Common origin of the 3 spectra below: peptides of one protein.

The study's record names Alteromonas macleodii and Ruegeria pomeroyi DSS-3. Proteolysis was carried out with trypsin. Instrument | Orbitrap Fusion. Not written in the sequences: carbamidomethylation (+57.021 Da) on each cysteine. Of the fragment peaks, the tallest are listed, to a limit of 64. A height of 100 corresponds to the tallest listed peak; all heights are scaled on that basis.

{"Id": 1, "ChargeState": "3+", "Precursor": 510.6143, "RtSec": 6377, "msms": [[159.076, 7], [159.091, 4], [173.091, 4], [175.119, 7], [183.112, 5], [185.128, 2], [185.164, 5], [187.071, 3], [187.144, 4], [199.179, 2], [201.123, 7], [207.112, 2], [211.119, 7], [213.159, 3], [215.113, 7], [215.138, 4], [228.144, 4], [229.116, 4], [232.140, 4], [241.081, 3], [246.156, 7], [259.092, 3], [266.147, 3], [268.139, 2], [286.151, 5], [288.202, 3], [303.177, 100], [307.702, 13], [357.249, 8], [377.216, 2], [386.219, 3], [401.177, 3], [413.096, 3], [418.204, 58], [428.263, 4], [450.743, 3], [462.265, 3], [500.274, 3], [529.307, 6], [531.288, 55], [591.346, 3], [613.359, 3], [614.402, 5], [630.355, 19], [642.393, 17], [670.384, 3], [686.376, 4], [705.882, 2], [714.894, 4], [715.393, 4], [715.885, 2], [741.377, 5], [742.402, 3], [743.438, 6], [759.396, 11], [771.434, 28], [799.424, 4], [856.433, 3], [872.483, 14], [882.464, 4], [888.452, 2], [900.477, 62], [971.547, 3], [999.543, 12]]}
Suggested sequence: TGLRTLEEVLDARG (prob. 99%)
Interpreted peaks: 232.140 = y_2, 303.177 = y_3, 418.204 = y_4, 531.288 = y_5, 266.147 = y_5 2+, 630.355 = y_6, 759.396 = y_7, 686.376 = y_12 2+, 714.894 = y_13 2+, 159.076 = b_2, 428.263 = b_4, 529.307 = b_5, 642.393 = b_6, 771.434 = b_7, 386.219 = b_7 2+, 900.477 = b_8, 450.743 = b_8 2+, 999.543 = b_9, 500.274 = b_9 2+, 215.113 = y_2-NH3, 286.151 = y_3-NH3, 401.177 = y_4-NH3, 705.882 = y_13-H2O 2+, 377.216 = b_7-H2O 2+, 882.464 = b_8-H2O, 743.438 = a_7, 872.483 = a_8, 971.547 = a_9, 185.164 = int VL-CO, 187.071 = int DA, 187.144 = int TL-CO, 201.123 = int EV-CO, 213.159 = int VL, 215.138 = int TL, 228.144 = int AR, 229.116 = int EV, 241.081 = int EE-H2O, 259.092 = int EE, 715.393 = y_13 2+ isotope

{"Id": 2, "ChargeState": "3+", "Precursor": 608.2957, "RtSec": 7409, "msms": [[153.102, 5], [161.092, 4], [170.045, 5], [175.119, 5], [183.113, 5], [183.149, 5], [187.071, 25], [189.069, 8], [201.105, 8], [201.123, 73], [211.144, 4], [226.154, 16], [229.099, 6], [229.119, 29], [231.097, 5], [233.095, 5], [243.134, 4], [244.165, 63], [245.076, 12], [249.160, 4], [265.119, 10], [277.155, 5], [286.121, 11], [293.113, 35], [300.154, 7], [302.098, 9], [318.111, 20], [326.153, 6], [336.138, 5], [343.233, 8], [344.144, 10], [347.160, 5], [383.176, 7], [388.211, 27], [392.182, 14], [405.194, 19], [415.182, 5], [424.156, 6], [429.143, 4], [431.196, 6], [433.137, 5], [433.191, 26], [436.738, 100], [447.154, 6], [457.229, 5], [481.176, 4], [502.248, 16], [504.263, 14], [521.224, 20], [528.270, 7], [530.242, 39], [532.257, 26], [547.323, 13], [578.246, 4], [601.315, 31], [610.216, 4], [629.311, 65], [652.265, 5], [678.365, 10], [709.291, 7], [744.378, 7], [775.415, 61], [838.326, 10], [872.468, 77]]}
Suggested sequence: DLYEMGEIPPMGFVPK (prob. 99%)
Interpreted peaks: 244.165 = y_2, 343.233 = y_3, 547.323 = y_5, 678.365 = y_6, 775.415 = y_7, 388.211 = y_7 2+, 872.468 = y_8, 436.738 = y_8 2+, 532.257 = y_14 3+, 229.119 = b_2, 392.182 = b_3, 521.224 = b_4, 652.265 = b_5, 709.291 = b_6, 838.326 = b_7, 226.154 = y_2-H2O, 201.123 = a_2, 183.149 = int IP-CO, 187.071 = int GE, 189.069 = int MG, 201.105 = int PM-CO, 211.144 = int IP, 229.099 = int PM, 243.134 = int EI, 249.160 = int LY-CO, 265.119 = int YE-CO, 277.155 = int LY, 286.121 = int PMG, 293.113 = int YE, 300.154 = int GEI, 318.111 = int EMG, 326.153 = int PPM, 336.138 = int MGF, 383.176 = int PPMG, 424.156 = int YEM, 431.196 = int MGEI, 433.191 = int PMGF, 447.154 = int EMGE, 481.176 = int YEMG, 530.242 = int PPMGF, 629.311 = int PPMGFV

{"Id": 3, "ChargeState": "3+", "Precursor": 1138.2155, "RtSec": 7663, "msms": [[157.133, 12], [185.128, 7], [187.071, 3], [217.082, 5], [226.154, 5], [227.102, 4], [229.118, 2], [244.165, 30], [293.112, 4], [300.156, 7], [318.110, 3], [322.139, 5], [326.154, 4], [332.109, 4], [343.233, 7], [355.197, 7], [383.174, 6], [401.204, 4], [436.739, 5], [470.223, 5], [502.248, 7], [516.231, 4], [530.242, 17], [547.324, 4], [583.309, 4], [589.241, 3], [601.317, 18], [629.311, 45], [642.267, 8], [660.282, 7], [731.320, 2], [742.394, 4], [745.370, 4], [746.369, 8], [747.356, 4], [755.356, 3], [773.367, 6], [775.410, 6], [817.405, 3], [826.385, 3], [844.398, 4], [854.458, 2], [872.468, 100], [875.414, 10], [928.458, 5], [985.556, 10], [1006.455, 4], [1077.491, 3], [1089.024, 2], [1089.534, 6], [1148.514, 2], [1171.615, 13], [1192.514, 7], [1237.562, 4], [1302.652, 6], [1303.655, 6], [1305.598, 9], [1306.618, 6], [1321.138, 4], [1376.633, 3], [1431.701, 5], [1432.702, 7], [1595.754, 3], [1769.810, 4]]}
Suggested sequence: ALDTDSGIASYAAPEKDLYEMGEIPPMGFVPK (prob. 99%)
Interpreted peaks: 244.165 = y_2, 343.233 = y_3, 547.324 = y_5, 775.410 = y_7, 872.468 = y_8, 436.739 = y_8 2+, 985.556 = y_9, 1171.615 = y_11, 1302.652 = y_12, 1431.701 = y_13, 1089.024 = y_19 2+, 185.128 = b_2, 300.156 = b_3, 401.204 = b_4, 516.231 = b_5, 660.282 = b_7, 773.367 = b_8, 844.398 = b_9, 226.154 = y_2-H2O, 642.267 = b_7-H2O, 755.356 = b_8-H2O, 826.385 = b_9-H2O, 157.133 = a_2, 745.370 = a_8, 187.071 = int GE, 217.082 = int DT, 227.102 = int PE, 229.118 = int LD, 293.112 = int YE, 318.110 = int EMG, 322.139 = int ASY, 326.154 = int PPM, 332.109 = int DTD, 355.197 = int PEK, 383.174 = int PPMG, 470.223 = int PEKD, 530.242 = int PPMGF, 583.309 = int PEKDL, 629.311 = int PPMGFV, 746.369 = int PEKDLY, 1303.655 = y_12 isotope, 1432.702 = y_13 isotope

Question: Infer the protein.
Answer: Crotonyl-CoA reductase (ccrA, Q5LXF6, Ruegeria pomeroyi).

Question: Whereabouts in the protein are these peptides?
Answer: ALDTDSGIASYAAPEKDLYEMGEIPPMGFVPK (2-33), DLYEMGEIPPMGFVPK (18-33), TGLRTLEEVLDARG (415-428).

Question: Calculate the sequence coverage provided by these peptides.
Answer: 11% of the protein: 46 of 428 residues.